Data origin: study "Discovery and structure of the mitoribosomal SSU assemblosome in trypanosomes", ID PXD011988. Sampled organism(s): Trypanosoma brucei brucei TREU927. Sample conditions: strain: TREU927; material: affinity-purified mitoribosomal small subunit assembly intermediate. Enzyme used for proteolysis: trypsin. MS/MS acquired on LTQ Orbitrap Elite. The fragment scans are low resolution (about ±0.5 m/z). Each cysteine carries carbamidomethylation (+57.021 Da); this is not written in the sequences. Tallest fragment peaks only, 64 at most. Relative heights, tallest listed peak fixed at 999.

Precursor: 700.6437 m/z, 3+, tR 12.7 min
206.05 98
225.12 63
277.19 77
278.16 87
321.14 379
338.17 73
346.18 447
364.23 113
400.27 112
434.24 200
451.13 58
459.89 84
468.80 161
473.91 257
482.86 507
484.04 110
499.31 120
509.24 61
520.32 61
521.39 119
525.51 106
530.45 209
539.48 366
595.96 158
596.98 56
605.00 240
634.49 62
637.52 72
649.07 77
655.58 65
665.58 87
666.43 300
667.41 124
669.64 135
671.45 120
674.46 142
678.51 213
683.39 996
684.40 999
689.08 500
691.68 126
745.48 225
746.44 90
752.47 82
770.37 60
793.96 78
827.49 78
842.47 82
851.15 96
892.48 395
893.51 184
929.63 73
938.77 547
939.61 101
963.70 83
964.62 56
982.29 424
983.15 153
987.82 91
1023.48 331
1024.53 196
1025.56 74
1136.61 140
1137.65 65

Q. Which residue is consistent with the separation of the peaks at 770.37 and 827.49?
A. The spacing of 57.12 matches glycine (G), whose residue mass is 57.02.

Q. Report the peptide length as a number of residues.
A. Number of residues: 18.

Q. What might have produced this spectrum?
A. HSSQSNEGHLMFACNPQR (confidence 0.99)

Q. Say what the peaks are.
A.
b(2) 225.12
b(6)++ 321.14
y(3) 400.27
b(9)-H2O++ 473.91
b(9)++ 482.86
a(5) 499.31
b(5)-H2O 509.24
y(13)+++ 525.51
b(10)-H2O++ 530.45
b(10)++ 539.48
b(11)-H2O++ 595.96
b(11)++ 605.00
y(10)++ 637.52
y(5) 674.46
b(12)++ 678.51
y(6) 745.48
y(6) iso1 746.44
b(7) 770.37
b(14)++ 793.96
b(8) 827.49
b(15)++ 851.15
y(7) 892.48
y(7) iso1 893.51
y(16)-H2O++ 929.63
y(16)++ 938.77
b(17)++ 963.70
y(17)++ 982.29
y(8) 1023.48
y(8) iso1 1024.53
y(9) 1136.61
y(9) iso1 1137.65

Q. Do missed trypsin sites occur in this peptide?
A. Missed cleavages: none.

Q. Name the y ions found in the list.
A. y3, y5, y6, y7, y8, y9, y10, y13, y16 and y17.

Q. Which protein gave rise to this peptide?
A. [acyl-carrier-protein] S-malonyltransferase (Tb09.211.3020, Q38DK4), residues 175 to 192.

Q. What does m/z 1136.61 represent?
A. It is y(9) at m/z 1136.61: the last 9 residues (LMFACNPQR), charge 1+.